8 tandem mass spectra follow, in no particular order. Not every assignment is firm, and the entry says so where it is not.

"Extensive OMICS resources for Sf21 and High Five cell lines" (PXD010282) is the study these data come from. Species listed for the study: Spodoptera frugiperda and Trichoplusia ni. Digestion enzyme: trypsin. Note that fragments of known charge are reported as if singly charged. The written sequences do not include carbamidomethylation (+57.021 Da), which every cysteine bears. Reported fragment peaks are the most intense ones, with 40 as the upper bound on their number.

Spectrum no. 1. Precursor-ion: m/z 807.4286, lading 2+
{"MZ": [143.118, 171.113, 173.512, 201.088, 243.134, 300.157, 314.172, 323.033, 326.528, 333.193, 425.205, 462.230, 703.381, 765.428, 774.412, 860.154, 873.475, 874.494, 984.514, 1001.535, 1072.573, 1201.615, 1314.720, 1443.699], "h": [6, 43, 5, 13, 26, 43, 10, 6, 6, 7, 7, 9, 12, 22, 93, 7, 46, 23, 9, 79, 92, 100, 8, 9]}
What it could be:
#1 VAELEAQVAQLESAR, 0.99
Mass error: +0.4 ppm; Bonds covered: 10 of 14; Organism: Trichoplusia ni
Explained peaks:
143.12,a2
171.11,b2
201.09,int. AE
243.13,int. EL
300.16,b3
314.17,int. AEL
333.19,y3
462.23,y4
703.38,y6
774.41,y7
873.48,y8
984.51,y9-NH3
1001.54,y9
1072.57,y10
1201.62,y11
1314.72,y12

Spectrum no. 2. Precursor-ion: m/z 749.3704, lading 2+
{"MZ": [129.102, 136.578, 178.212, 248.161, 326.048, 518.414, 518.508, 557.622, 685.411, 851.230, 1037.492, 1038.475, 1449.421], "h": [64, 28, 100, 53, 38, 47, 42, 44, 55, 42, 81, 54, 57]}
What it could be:
#1 KFGQPNSQEYATK, 0.60
#2 none of these, 0.40
Explained peaks:
129.10,y1-H2O
248.16,y2
1037.49,y9

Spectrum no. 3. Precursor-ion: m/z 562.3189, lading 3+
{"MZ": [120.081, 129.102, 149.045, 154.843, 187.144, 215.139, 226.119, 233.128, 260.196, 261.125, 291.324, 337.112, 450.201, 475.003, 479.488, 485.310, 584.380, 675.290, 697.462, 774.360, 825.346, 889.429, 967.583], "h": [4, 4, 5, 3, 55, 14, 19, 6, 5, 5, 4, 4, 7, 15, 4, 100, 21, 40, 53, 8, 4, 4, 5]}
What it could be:
#1 TLPYWNNVIVPQIK, 0.90
Mass error: +0.0 ppm; Bonds covered: 6 of 13; Organism: Trichoplusia ni
Explained peaks:
129.10,y1-H2O
187.14,a2
215.14,b2
226.12,int. PQ
233.13,int. PY-CO
260.20,y2
261.13,int. PY
485.31,y4
584.38,y5
675.29,int. PYWNN
697.46,y6
774.36,int. PYWNNV
889.43,b7

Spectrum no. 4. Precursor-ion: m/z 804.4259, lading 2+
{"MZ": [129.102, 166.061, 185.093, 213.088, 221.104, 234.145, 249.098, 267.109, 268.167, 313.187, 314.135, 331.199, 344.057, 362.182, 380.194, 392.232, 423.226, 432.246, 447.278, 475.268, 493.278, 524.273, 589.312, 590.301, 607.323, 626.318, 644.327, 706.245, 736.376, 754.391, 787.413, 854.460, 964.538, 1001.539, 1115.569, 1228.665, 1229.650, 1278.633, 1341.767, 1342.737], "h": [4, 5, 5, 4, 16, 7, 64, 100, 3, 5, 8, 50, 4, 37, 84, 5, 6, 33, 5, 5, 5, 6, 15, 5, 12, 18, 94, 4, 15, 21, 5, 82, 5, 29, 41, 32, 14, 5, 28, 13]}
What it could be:
#1 EHLLNFPLPDTPSK, 0.99
Mass error: +1.1 ppm; Bonds covered: 9 of 13; Organism: Trichoplusia ni
Explained peaks:
129.10,y1-H2O
185.09,int. PS
213.09,int. PD
234.15,y2
249.10,b2-H2O
267.11,b2
313.19,y3-H2O
314.14,int. PDT
331.20,y3
362.18,b3-H2O
380.19,b3
423.23,int. PLPD
432.25,y4
475.27,b4-H2O
493.28,b4
524.27,int. PLPDT
589.31,b5-H2O
590.30,b5-NH3
607.32,b5
626.32,y6-H2O
644.33,y6
736.38,b6-H2O
754.39,b6
854.46,y8
964.54,b8
1001.54,y9
1115.57,y10
1228.67,y11

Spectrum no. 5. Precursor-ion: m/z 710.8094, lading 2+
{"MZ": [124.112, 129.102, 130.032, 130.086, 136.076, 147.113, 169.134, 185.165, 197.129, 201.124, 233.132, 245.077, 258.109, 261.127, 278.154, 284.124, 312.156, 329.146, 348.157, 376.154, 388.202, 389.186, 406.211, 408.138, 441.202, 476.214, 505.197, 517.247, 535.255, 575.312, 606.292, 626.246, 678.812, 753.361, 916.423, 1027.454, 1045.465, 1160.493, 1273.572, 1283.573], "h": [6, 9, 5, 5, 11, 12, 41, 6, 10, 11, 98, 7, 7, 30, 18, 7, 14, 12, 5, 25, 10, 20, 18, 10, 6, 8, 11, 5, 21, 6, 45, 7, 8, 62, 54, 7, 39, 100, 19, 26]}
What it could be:
#1 M(+15.99)LDEYFAEQMK, 0.99
Mass error: -0.6 ppm; Bonds covered: 10 of 10
Explained peaks:
129.10,y1-H2O
130.09,y1-NH3
136.08,Y immonium
147.11,y1
197.13,b2-CH4SO
233.13,a2
245.08,int. DE
258.11,int. EQ
261.13,b2
278.15,y2
312.16,b3-CH4SO
329.15,int. AEQ
348.16,a3
376.15,b3
388.20,y3-H2O
389.19,y3-NH3
406.21,y3
408.14,int. DEY
476.21,int. FAEQ
505.20,b4
517.25,y4-H2O
535.26,y4
606.29,y5
678.81,parent-CH4SO 2+
753.36,y6
916.42,y7
1027.45,y8-H2O
1045.47,y8
1160.49,y9
1273.57,y10

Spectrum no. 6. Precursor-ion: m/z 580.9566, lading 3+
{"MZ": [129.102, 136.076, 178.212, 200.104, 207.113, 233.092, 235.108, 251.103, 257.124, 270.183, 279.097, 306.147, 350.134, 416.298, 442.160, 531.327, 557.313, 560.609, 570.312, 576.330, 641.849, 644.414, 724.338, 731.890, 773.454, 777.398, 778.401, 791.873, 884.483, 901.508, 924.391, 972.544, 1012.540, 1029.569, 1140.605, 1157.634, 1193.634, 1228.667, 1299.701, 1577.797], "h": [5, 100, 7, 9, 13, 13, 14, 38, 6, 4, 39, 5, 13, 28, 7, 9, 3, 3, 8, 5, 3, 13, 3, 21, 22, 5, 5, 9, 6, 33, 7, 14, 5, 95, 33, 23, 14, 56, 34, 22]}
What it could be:
#1 YDYAAQGAQELDLRK, 0.99
Mass error: +0.1 ppm; Bonds covered: 12 of 14
Explained peaks:
129.10,y1-H2O
136.08,Y immonium
200.10,int. AQ
207.11,int. YA-CO
235.11,int. YA
251.10,a2
257.12,int. AQG
279.10,b2
306.15,int. YAA
350.13,int. DYA
416.30,y3
442.16,b3
531.33,y4
570.31,y10-H2O 2+
641.85,y12-NH3 2+
644.41,y5
731.89,y13 2+
773.45,y6
884.48,y7-NH3
901.51,y7
972.54,y8
1012.54,y9-NH3
1029.57,y9
1140.61,y10-NH3
1157.63,y10
1228.67,y11
1299.70,y12
1577.80,y14

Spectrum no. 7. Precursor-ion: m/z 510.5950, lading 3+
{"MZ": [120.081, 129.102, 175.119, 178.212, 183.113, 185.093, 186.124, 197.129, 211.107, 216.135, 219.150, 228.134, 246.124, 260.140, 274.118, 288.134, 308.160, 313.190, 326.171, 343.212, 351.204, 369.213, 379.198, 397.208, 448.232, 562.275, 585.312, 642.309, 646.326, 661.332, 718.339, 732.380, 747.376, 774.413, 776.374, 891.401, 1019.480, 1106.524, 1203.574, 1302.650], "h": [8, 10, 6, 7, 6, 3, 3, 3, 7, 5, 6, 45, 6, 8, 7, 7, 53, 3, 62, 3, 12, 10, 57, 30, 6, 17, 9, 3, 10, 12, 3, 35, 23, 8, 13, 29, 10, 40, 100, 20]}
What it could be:
#1 LNVPSKDDVNSWR, 0.99
Mass error: -0.2 ppm; Bonds covered: 10 of 12
Explained peaks:
175.12,y1
185.09,int. PS
197.13,int. VP
211.11,b2-NH3
216.14,int. SK
228.13,b2
246.12,int. SW-CO
274.12,int. SW
313.19,int. PSK
448.23,y3
562.28,y4
642.31,int. PSKDDV
661.33,y5
776.37,y6
891.40,y7
1019.48,y8
1106.52,y9
1203.57,y10
1302.65,y11

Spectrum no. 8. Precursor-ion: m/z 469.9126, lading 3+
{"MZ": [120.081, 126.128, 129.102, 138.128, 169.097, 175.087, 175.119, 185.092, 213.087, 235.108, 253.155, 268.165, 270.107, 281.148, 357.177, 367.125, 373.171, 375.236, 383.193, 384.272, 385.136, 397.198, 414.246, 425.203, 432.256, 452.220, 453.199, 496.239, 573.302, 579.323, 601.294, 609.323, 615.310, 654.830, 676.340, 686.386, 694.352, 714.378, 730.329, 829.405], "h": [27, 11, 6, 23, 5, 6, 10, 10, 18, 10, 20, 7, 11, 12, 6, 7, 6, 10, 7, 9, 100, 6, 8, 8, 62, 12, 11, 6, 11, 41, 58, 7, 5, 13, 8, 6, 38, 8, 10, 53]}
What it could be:
#1 VDRTEIDFGTVR, 0.99
Mass error: +0.4 ppm; Bonds covered: 7 of 11; Organism: Trichoplusia ni
Explained peaks:
120.08,F immonium
175.12,y1
375.24,y3
414.25,y4-H2O
432.26,y4
573.30,a5
579.32,y5
601.29,b5
654.83,y11 2+
676.34,y6-H2O
686.39,a6
694.35,y6
714.38,b6
829.41,b7